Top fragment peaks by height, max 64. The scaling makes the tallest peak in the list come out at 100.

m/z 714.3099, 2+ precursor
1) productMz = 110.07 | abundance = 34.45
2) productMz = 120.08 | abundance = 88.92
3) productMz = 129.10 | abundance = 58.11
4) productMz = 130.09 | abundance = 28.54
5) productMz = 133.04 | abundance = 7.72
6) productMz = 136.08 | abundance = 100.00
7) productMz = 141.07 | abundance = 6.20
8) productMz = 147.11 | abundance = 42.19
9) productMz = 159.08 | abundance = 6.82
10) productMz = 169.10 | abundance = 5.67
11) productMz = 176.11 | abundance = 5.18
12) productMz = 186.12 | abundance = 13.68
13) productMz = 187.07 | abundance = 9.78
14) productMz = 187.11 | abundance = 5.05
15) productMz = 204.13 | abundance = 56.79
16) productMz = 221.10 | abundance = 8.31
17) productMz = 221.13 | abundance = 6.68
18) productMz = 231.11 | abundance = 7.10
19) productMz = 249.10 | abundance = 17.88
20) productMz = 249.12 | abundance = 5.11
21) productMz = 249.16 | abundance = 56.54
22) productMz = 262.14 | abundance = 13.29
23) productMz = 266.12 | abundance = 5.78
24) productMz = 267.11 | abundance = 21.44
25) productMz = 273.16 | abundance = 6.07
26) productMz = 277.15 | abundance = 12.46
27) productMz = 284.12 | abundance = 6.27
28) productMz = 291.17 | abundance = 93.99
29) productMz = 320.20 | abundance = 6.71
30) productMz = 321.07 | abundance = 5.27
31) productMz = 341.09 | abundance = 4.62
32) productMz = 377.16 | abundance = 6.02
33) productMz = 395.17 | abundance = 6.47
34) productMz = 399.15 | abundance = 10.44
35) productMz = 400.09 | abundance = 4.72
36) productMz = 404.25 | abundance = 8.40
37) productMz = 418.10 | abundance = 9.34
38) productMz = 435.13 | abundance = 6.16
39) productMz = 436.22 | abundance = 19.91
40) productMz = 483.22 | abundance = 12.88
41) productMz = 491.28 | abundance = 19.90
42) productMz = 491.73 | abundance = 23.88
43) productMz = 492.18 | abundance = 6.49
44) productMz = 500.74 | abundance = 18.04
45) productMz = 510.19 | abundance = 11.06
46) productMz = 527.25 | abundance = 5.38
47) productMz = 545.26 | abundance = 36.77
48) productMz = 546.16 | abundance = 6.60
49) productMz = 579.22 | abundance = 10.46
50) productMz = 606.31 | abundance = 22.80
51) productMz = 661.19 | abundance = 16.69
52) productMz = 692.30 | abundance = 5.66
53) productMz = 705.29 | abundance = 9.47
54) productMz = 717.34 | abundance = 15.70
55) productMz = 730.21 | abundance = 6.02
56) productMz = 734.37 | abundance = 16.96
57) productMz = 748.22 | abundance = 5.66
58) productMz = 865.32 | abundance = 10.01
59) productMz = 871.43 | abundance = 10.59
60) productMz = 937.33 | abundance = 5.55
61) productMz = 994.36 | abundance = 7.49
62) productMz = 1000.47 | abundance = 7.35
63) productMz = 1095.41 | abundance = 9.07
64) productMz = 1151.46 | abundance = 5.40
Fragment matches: y1 (147.11), y2 (204.13), y3 (291.17), y4 (404.25), y5 (491.28), y6 (606.31), y7 (734.37), y8 (871.43), y8^2+ (436.22), y9 (1000.47), y9^2+ (500.74), y10 (1151.46), b2 (277.15), b7 (937.33), y1-H2O (129.10), y1-NH3 (130.09), y2-H2O (186.12), y2-NH3 (187.11), y3-H2O (273.16), y7-NH3 (717.34), y9-H2O^2+ (491.73), a2 (249.16), int(EH-H2O) (249.10), int(HQ) (266.12), int(EH) (267.11), int(EHQ) (395.17), int(C(+47.98)EH-H2O) (400.09), int(C(+47.98)EH) (418.10), int(EHQD) (510.19), int(C(+47.98)EHQ) (546.16), immonium H (110.07), immonium Y (136.08)
Best hit: YIC(+47.98)EHQDSISGK
Confidence: 0.90
Close rivals: none
Formula: C58H90N16O24S
Monoisotopic mass: 1426.6035 Da
Mass error: +1.3 ppm
Matched intensity: 68%
Cleavages seen: 10 of 11
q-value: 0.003
From protein: Albumin (ALB, P35747)
Position in protein: 286-297
Protein's organism: Equus caballus
Measured neutral mass: 1426.605 Da
Order not shown by the fragments: Y1-I2

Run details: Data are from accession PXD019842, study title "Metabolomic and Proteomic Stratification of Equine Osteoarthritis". Sampled organism(s): Equus caballus. Sample conditions: material: synovial fluid; extract: native (no depletion). The protease here was trypsin. Spectra were acquired on Q Exactive.